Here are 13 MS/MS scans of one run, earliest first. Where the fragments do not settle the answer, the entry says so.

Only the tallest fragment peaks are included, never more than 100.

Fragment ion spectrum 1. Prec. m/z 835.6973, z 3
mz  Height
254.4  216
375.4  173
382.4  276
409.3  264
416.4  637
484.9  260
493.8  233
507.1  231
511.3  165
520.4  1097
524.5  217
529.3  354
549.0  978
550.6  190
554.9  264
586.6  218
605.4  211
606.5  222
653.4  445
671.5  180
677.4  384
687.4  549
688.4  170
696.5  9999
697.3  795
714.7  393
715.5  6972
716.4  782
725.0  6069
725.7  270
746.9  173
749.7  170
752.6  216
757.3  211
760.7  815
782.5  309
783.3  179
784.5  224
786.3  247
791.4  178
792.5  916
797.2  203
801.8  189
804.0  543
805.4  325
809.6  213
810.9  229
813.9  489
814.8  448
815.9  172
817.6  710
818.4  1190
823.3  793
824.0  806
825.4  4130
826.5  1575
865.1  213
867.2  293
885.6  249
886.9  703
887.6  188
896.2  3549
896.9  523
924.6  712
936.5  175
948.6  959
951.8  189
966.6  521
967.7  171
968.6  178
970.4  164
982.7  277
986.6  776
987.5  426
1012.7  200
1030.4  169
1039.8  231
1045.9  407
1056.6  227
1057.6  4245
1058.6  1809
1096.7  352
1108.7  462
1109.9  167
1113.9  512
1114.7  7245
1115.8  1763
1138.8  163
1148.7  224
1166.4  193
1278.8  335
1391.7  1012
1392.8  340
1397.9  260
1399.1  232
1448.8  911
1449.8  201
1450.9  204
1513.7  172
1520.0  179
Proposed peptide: [TMT6plex]-GEP[Oxidation]GEP[Oxidation]GTAGP[Oxidation]P[Oxidation]GPSVGDEDSM[Oxidation]R
Confidence: 0.70
Annotation: y3 (409.3); y4 (524.5); y5 (653.4); y7 (825.4); y8 (924.6); y10 (1108.7); y10^2 (554.9); y12 (1278.8); y13 (1391.7); y13^2 (696.5); y14 (1448.8); y14^2 (725.0); y15^2 (760.7); y18^2 (896.2); b2 (416.4); b4 (586.6); b5 (715.5); b7 (885.6); b8 (986.6); b9 (1057.6); b10 (1114.7); b13 (1397.9); b10-H2O (1096.7); b11-H2O^2 (605.4); b15-H2O^2 (782.5); b5 iso1 (716.4); y7 iso1 (826.5); b8 iso1 (987.5); b9 iso1 (1058.6); b10 iso1 (1115.8); y13 iso1 (1392.8); b13 iso1 (1399.1); y14 iso1 (1449.8)

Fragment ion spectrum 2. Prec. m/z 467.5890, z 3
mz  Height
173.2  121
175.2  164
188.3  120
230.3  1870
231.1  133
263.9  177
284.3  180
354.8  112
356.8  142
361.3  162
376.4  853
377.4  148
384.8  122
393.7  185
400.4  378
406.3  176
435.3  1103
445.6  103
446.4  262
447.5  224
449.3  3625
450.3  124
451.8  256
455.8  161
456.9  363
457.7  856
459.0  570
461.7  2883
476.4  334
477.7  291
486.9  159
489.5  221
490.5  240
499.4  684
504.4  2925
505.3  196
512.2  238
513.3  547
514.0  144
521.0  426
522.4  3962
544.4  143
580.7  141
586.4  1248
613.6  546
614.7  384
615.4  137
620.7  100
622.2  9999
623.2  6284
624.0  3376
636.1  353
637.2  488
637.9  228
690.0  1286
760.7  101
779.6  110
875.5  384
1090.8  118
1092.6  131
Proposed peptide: [TMT6plex]-MQLSGEGAK[TMT6plex] with a sodium ion in place of a proton (+21.982 Da) (unlocalised)
Confidence: 0.40
Annotation: y1 (376.4); y3 (504.4); y6^2 (400.4); y7^2 (456.9); y8^2 (521.0); b2 (489.5); b6^2 (449.3); b7^2 (477.7); b8^2 (513.3); parent-H2O^3 (461.7); y1 iso1 (377.4); y3 iso1 (505.3)

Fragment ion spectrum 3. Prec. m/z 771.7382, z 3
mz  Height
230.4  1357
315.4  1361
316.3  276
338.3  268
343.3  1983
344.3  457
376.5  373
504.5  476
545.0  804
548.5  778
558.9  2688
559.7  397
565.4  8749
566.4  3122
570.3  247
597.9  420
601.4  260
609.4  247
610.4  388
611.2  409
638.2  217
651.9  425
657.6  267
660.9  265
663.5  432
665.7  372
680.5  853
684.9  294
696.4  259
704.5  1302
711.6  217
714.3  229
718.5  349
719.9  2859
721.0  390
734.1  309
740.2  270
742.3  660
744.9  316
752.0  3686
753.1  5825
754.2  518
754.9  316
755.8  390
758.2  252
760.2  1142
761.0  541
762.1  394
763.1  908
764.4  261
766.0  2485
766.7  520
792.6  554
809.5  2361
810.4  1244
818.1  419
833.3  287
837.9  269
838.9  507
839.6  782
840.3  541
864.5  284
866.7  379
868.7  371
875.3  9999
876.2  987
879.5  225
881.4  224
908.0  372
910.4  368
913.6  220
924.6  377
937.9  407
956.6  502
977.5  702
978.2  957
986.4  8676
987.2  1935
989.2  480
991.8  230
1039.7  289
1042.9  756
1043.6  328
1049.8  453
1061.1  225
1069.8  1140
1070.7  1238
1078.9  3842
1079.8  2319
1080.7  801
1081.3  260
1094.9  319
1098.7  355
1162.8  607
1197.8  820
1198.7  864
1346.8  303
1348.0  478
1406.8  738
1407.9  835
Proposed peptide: [TMT6plex]-LPAK[TMT6plex]PEVSSDEDVQYR, carrying a sodium ion in place of a proton (+21.982 Da) at an undetermined site
Confidence: 0.90
Annotation: y2 (338.3); y4 (565.4); y5 (680.5); y6 (809.5); y15^2 (986.4); b1 (343.3); b4 (868.7); b6^2 (558.9); b10^2 (753.1); b12^2 (875.3); b7-NH3 (1198.7); a1 (315.4); b7-H2O or y10 (1197.8); parent-H2O^3 (766.0); y4 iso1 (566.4); y6 iso1 (810.4)

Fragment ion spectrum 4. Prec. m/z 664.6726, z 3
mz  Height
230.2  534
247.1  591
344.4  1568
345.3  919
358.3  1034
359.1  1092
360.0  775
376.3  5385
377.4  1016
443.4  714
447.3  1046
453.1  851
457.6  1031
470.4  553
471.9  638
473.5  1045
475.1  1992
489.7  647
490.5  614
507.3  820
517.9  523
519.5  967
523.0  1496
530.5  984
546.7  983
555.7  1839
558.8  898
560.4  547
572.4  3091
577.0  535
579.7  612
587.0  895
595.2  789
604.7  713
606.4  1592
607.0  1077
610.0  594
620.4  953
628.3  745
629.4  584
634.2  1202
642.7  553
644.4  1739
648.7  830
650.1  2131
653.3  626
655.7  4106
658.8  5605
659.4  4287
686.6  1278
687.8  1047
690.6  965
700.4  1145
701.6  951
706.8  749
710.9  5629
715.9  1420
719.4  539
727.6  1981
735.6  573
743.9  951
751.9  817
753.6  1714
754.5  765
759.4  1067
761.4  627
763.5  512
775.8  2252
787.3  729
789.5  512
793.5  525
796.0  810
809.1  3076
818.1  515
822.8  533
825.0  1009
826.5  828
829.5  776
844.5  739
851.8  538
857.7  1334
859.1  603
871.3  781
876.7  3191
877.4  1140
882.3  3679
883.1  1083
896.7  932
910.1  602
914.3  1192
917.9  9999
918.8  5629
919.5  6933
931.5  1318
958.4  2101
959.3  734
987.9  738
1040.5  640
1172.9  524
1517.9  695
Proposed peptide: [TMT6plex]-NVEAQSTEEMFVK[TMT6plex] with a sodium ion in place of a proton (+21.982 Da) (unlocalised)
Confidence: 0.90
Annotation: y1 (376.3); y4 (753.6); y5 (882.3); y10^2 (710.9); y11^2 (775.8); y12^2 (825.0); b1 (344.4); b2 (443.4); b3 (572.4); b8^2 (555.7); b9^2 (620.4); b11 (1517.9); b11^2 (759.4); b12^2 (809.1); y1-H2O (358.3); y4-H2O (735.6); parent-H2O^3 (658.8); y1 iso1 (377.4)

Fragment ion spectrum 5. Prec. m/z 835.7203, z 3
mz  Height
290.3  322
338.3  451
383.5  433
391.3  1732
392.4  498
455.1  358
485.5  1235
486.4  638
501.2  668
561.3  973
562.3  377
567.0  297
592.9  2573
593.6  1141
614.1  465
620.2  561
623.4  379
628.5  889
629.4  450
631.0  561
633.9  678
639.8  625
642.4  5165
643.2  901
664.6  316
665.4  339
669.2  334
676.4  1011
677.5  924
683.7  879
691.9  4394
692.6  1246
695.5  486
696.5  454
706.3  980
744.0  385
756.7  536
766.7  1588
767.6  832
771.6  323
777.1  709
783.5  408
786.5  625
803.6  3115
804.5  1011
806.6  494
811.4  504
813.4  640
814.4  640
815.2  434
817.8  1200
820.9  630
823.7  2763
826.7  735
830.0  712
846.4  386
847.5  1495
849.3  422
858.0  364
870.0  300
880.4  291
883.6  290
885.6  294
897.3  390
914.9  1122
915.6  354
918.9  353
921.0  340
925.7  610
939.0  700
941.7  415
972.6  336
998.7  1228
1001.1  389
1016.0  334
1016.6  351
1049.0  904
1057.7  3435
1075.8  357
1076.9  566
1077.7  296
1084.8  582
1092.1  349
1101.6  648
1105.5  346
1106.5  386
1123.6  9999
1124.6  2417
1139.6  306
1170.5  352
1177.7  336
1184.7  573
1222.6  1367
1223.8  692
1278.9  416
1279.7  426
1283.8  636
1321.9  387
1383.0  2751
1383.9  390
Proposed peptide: [TMT6plex]-DPSQNINWVVPEGGGGPAYN[Deamidated]GM[Oxidation]
Confidence: 0.85
Precursor mass error: -3.6 ppm
Annotation: y3 (338.3); y4 (501.2); y6 (669.2); y8 (783.5); y10 (897.3); y12 (1123.6); y13 (1222.6); b5 (771.6); b7 (998.7); b8 (1184.7); b8^2 (592.9); b9 (1283.8); b9^2 (642.4); b10 (1383.0); b10^2 (691.9); y12 iso1 (1124.6); b10 iso1 (1383.9)

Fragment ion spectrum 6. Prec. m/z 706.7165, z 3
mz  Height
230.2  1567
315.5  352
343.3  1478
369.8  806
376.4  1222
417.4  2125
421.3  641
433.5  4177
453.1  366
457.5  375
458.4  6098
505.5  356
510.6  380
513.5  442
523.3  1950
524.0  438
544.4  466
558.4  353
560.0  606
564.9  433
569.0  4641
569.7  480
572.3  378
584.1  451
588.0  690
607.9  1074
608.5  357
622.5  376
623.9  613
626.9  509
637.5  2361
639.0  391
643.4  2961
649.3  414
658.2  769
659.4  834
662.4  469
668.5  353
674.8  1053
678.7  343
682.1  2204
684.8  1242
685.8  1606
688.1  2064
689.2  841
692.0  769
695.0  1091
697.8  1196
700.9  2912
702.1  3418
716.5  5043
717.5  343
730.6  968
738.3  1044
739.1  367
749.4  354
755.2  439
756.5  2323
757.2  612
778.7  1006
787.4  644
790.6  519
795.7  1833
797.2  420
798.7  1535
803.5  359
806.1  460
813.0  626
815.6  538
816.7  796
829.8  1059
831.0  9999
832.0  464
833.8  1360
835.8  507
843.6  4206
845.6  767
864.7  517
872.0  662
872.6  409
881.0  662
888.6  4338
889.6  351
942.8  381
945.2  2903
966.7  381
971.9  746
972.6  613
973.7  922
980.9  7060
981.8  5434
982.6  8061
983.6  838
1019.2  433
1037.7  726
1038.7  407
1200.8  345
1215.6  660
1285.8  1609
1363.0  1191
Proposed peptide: [TMT6plex]-LDANIPEVAVEGPEGK[TMT6plex] + a sodium ion in place of a proton (+21.982 Da) (site open)
Confidence: 0.90
Annotation: y1 (376.4); y2 (433.5); y4 (659.4); y5 (716.5); y7 (966.7); y8 (1037.7); y9^2 (569.0); y11^2 (682.1); y12^2 (738.3); y13^2 (795.7); y14^2 (831.0); y15^2 (888.6); b1 (343.3); b2 (458.4); b4 (643.4); b5 (756.5); b7 (982.6); b11^2 (702.1); b12^2 (730.6); b14^2 (843.6); y3-H2O (544.4); parent-H2O^3 (700.9); y5 iso1 (717.5); b7 iso1 (983.6); y8 iso1 (1038.7)

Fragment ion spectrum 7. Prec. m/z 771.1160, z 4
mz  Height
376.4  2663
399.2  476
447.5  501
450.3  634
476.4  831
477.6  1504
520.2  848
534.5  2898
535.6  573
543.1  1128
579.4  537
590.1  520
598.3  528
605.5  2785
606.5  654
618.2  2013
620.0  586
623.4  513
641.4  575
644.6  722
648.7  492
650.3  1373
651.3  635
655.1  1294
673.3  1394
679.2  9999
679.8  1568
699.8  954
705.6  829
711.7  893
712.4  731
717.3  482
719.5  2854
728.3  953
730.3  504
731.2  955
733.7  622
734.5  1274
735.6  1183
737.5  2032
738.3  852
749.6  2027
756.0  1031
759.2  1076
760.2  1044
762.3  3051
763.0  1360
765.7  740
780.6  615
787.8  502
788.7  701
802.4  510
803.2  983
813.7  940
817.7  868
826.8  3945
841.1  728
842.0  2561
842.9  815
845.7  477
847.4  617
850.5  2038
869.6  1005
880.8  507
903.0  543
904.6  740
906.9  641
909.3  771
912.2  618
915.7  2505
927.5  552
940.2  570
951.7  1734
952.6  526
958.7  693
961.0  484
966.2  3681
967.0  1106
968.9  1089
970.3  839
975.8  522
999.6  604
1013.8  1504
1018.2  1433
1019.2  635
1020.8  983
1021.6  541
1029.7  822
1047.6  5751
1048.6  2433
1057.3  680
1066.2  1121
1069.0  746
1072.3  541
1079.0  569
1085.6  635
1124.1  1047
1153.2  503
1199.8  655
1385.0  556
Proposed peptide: [TMT6plex]-GYEASVDSLTFGAVTGPDPSEEAGTK[TMT6plex] with a calcium ion in place of two protons (+37.947 Da) (unlocalised)
Confidence: 0.90
Annotation: y1 (376.4); y2 (477.6); y3 (534.5); y4 (605.5); y5 (734.5); y8 (1085.6); y14^2 (813.7); y15^2 (842.0); y16^2 (915.7); y17^2 (966.2); y19^2 (1066.2); b2 (450.3); b3 (579.4); b4 (650.3); b5 (737.5); b7 (951.7); b19^2 (1047.6); b5-H2O (719.5); y3 iso1 (535.6); y4 iso1 (606.5); b4 iso1 (651.3); b7 iso1 (952.6)

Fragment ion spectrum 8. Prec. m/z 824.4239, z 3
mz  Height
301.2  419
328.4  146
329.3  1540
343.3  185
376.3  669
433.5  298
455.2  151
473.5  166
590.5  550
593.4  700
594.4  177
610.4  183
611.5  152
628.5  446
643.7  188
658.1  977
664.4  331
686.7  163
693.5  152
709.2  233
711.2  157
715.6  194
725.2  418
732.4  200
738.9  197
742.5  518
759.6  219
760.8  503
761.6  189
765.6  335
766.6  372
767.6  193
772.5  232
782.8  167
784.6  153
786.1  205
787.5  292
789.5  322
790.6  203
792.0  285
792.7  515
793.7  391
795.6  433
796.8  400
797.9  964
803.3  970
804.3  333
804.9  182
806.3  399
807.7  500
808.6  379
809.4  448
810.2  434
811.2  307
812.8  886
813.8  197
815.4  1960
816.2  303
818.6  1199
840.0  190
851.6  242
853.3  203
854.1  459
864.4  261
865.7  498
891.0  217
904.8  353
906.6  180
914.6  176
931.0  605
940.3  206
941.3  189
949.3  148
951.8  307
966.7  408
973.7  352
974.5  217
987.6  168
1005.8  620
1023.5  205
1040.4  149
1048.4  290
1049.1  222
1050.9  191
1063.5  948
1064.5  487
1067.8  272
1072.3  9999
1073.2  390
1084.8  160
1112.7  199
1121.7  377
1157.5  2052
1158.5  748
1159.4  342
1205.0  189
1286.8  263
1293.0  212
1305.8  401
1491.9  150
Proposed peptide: [TMT6plex]-VPNAMSVNDEVLSVTAC[Carbamidomethyl]GK[TMT6plex] with a sodium ion in place of a proton (+21.982 Da); the site is not settled
Confidence: 0.90
Annotation: y1 (376.3); y4 (664.4); y6 (864.4); y10^2 (658.1); y12^2 (772.5); y14^2 (865.7); y16^2 (966.7); y17^2 (1023.5); y18^2 (1072.3); b1 (329.3); b5 (742.5); b9 (1157.5); b14^2 (854.1); y13-H2O^2 (812.8); a1 (301.2); parent-H2O^3 (818.6); b9 iso1 (1158.5)

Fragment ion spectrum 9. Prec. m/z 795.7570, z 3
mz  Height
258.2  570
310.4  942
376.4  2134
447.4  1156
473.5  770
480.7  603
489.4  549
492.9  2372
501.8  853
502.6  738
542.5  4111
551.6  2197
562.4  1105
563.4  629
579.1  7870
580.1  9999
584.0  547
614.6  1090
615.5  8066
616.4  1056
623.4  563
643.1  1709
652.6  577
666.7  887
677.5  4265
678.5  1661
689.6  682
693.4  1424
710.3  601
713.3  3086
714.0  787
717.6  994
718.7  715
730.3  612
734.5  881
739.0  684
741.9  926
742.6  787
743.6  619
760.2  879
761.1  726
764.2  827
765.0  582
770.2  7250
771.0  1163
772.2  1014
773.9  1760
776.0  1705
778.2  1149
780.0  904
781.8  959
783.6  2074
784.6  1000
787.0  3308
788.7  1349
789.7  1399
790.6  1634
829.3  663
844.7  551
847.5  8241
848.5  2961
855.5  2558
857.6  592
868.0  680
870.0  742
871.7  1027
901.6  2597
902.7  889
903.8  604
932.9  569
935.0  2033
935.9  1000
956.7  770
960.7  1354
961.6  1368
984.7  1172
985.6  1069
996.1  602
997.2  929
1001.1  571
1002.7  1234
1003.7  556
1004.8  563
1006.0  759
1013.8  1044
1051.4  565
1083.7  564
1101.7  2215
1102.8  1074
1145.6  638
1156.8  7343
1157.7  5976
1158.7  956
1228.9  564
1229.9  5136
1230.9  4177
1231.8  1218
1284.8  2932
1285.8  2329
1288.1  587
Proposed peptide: [TMT6plex]-IMDQAITVGAPVIGLN[Deamidated]DSGGAR
Confidence: 0.90
Precursor mass error: -3.4 ppm
Annotation: y5 (447.4); y6 (562.4); y7 (677.5); y9 (847.5); y10 (960.7); y12 (1156.8); y12^2 (579.1); y13^2 (614.6); y14 (1284.8); y14^2 (643.1); y20^2 (956.7); b4 (717.6); b6 (901.6); b7 (1002.7); b8 (1101.7); b9^2 (580.1); b10 (1229.9); b10^2 (615.5); b12^2 (713.3); b13^2 (770.2); b18^2 (1013.8); b7-H2O (984.7); b8-H2O (1083.7); b18-H2O^2 (1004.8); y8 or y17-H2O^2 (790.6); y7 iso1 (678.5); y9 iso1 (848.5); b6 iso1 (902.7); b7 iso1 (1003.7); b8 iso1 (1102.8); y12 iso1 (1157.7); b10 iso1 (1230.9); y14 iso1 (1285.8)

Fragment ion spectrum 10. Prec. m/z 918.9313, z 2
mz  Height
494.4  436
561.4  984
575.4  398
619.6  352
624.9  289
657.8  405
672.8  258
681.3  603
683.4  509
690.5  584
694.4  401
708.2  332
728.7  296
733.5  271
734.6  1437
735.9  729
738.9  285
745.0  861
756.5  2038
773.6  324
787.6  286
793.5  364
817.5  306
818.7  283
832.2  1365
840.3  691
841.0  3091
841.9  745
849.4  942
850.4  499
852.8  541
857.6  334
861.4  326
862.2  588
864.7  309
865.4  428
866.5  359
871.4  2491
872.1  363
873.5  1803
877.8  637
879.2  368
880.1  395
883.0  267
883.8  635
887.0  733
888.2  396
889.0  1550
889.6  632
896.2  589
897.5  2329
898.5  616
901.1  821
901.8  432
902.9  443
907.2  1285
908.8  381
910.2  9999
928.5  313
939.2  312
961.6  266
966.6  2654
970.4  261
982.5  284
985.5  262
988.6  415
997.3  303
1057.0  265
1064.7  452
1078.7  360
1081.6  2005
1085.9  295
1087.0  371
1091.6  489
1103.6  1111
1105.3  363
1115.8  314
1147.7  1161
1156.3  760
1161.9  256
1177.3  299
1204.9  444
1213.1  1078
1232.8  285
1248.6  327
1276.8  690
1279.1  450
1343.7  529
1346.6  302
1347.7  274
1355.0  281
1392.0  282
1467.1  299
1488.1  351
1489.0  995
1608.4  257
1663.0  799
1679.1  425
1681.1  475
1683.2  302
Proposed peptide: [TMT6plex]-IEFDDFEEC[Carbamidomethyl]LLR and a sodium ion in place of a proton (+21.982 Da), position not fixed by the fragments
Confidence: 0.90
Annotation: y4 (561.4); y5 (690.5); y7 (988.6); y8 (1103.6); b3 (619.6); b4 (734.6); b5 (849.4); b7 (1147.7); b8 (1276.8); b11 (1663.0); parent-H2O^2 (910.2); b5 iso1 (850.4)

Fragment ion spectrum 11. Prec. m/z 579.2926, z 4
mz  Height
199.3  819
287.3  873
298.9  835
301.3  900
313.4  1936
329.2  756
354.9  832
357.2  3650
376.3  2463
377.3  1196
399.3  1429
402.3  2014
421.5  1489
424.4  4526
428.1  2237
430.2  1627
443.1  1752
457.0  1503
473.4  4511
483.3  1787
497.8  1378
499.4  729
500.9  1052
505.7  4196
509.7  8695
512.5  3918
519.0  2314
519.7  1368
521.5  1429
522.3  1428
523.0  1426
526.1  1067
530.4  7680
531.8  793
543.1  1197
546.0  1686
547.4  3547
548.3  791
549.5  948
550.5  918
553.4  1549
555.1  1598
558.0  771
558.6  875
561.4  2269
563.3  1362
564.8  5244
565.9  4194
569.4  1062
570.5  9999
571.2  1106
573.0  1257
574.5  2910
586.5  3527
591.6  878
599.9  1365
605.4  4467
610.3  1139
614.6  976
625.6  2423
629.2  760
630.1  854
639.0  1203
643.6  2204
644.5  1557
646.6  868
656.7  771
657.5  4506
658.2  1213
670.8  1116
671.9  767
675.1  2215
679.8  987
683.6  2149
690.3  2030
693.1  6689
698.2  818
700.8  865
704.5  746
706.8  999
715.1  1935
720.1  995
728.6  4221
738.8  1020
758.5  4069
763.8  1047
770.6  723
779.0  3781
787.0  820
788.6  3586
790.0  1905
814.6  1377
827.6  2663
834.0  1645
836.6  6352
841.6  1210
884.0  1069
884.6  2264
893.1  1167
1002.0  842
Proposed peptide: [TMT6plex]-AAASLDTAALSATDMALALNR and a calcium ion in place of two protons (+37.947 Da), position not fixed by the fragments
Confidence: 0.90
Annotation: y3 (402.3); y4 (473.4); y5 (586.5); y6 (657.5); y6^2 (329.2); y7 (788.6); y13^2 (693.1); y14^2 (728.6); y15^2 (779.0); y16^2 (836.6); y17^2 (893.1); b1 (301.3); b4 (530.4); b6 (758.5); b10^2 (558.0); y5-NH3 (569.4)

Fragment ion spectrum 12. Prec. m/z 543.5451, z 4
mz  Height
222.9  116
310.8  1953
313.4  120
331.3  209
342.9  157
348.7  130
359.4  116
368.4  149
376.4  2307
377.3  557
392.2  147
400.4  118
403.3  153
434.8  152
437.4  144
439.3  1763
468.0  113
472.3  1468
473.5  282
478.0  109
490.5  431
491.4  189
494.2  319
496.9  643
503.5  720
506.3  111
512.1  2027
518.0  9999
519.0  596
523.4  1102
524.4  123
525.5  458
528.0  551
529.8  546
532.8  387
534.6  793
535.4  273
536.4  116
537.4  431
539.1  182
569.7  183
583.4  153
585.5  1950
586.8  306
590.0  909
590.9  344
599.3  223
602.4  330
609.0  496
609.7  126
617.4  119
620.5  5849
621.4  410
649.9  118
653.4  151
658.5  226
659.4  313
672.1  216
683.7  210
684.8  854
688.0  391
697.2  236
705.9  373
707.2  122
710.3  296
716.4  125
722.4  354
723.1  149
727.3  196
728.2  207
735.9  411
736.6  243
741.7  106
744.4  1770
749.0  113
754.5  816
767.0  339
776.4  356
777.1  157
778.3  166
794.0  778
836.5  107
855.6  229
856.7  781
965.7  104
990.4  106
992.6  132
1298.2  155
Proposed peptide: [TMT6plex]-EILVGDVGATITDPFK[TMT6plex], carrying a calcium ion in place of two protons (+37.947 Da) at an undetermined site
Confidence: 0.90
Annotation: y1 (376.4); y2 (523.4); y3 (620.5); y3^2 (310.8); y9^2 (609.0); y10^2 (658.5); y12^2 (744.4); y13^2 (794.0); b2 (472.3); b3 (585.5); b4 (684.8); b6 (856.7); b13^2 (776.4); y3-H2O (602.4); a1 (331.3); y1 iso1 (377.3); b2 iso1 (473.5); y2 iso1 (524.4); y3 iso1 (621.4)

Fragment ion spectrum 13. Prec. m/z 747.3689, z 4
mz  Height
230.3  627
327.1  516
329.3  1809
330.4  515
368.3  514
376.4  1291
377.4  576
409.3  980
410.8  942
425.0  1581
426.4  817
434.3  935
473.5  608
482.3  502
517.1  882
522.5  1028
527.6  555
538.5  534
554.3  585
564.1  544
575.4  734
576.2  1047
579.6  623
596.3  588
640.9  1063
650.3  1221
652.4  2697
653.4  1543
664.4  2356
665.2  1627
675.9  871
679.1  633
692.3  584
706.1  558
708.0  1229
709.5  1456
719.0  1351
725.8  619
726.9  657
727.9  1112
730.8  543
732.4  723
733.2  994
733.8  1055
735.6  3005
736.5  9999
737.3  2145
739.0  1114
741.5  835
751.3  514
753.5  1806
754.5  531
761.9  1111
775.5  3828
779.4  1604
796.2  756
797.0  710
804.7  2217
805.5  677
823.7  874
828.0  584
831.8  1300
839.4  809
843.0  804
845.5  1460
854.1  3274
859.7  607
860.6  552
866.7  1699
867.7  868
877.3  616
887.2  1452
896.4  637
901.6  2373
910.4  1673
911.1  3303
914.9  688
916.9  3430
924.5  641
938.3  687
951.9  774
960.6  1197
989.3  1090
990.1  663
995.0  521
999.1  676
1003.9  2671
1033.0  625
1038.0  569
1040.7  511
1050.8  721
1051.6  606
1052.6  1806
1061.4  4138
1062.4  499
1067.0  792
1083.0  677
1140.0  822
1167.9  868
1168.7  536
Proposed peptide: unidentified

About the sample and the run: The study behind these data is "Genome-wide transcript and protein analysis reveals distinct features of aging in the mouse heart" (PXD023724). Taxon: Mus musculus. Whole hearts lysed in SDS buffer, reduced/alkylated, methanol/chloroform precipitated, Lys-C/trypsin digested, TMT 10-plex labelled, basic reversed-phase fractionated into 24 fractions, LC-MS/MS on Orbitrap Fusion. Conditions of this sample: strain: Diversity Outbred; material: heart; mixed in run: 10 mice of ages 6, 12 and 18 months, both sexes. Digest: trypsin. Acquisition: CID on Orbitrap Fusion. Low-resolution MS/MS; allow 0.5 m/z on fragment masses.